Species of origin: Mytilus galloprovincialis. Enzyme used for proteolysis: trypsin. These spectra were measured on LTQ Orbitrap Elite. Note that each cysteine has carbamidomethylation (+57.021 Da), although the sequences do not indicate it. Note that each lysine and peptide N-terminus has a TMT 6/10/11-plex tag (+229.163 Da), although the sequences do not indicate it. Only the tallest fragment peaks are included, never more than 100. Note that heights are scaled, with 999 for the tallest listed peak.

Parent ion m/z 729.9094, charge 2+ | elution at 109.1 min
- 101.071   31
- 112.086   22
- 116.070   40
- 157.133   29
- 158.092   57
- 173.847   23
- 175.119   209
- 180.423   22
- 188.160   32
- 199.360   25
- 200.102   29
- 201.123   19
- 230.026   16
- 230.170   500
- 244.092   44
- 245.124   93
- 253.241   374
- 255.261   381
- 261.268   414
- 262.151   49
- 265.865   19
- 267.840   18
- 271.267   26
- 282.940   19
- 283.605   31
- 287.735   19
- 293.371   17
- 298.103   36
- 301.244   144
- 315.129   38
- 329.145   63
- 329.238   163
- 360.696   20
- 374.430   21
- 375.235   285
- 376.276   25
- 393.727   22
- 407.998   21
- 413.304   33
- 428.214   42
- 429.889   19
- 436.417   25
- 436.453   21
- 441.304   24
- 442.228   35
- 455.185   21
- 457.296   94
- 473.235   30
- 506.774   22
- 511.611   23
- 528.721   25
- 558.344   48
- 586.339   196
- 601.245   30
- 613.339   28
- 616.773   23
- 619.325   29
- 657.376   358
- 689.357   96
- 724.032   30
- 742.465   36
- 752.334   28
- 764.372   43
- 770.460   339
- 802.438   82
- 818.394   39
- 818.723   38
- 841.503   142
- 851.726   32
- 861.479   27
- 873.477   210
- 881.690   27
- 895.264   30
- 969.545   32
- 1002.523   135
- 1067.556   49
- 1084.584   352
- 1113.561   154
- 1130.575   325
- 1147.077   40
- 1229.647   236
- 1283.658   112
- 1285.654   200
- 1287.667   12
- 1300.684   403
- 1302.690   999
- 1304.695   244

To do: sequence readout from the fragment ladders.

The neutral mass of the precursor (m/z 729.9094, 2+) is 1457.804 Da.

y series (read from the C-terminus; start 19.018, water plus a proton):
y1 175.119: +156.101 = R
y2 262.151: +87.032 = S
y3 375.235: +113.084 = L/I
y? 689.357: +314.122 = possibly Q + W (order not shown)
y? 802.438: +113.081 = L/I
y? 873.477: +71.039 = A
y? 1002.523: +129.046 = E
y? 1130.575: +128.052 = Q
Last y ion to MH+: 328.24 = V with the terminal +229.16

Take a proton (1.007) as the start and read the b series from the N-terminus:
b1 329.238: +328.231 = V with the terminal +229.16
b2 457.296: +128.058 = Q
b3 586.339: +129.043 = E
b4 657.376: +71.037 = A
b5 770.460: +113.084 = L/I
b6 841.503: +71.043 = A
b8 1084.584: +243.081 = possibly D + Q, or E + N, or G + W (order not shown)
What is left from the last b ion to MH+ less water: 356.22 = a gap, not read here

Result: VQEALA<243.081>LSR, incomplete where a mass is shown. I and L are not distinguished.

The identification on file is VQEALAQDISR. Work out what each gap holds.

QD accounts for the 243.081 gap (calc. 243.086).
The whole peptide comes to 1457.804 Da, against 1457.804 measured.

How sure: 0.99
Identified fragments: 175.119 y1 +R, 262.151 y2 +S, 375.235 y3 +I, 689.357 y6 +AQD, 802.438 y7 +L, 873.477 y8 +A, 1002.523 y9 +E, 1130.575 y10 +Q, 329.238 b1 +V, 457.296 b2 +Q, 586.339 b3 +E, 657.376 b4 +A, 770.460 b5 +L, 841.503 b6 +A, 1084.584 b8 +QD, 158.092 y1-NH3, 245.124 y2-NH3, 473.235 y4-NH3, 1113.561 y10-NH3, 1067.556 b8-NH3, 301.244 a1, 558.344 a3, 742.465 a5, 200.102 internal-AQ, 201.123 internal-IS, 244.092 internal-QD, 315.129 internal-AQD, 329.145 internal-QEA, 428.214 internal-LAQD, 442.228 internal-QEAL, 101.071 immonium Q, 112.086 immonium R-NH3, 230.170 whole tag